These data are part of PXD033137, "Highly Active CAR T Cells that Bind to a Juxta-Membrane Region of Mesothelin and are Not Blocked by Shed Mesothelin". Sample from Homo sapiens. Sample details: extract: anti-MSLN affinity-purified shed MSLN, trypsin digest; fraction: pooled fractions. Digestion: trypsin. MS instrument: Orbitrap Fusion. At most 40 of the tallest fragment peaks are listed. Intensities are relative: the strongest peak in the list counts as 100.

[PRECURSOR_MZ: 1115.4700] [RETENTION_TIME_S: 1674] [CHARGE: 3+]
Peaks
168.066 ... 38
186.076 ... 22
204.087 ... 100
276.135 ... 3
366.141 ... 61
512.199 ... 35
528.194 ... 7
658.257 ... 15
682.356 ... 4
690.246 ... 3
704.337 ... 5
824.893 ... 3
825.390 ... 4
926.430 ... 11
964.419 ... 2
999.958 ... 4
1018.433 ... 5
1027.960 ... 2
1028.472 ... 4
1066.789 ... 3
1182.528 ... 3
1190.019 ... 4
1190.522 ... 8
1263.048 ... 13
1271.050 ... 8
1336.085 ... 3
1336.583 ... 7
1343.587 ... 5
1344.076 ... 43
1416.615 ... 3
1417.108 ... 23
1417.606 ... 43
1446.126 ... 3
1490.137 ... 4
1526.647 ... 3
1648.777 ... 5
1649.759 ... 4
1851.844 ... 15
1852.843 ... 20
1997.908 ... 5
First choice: unknown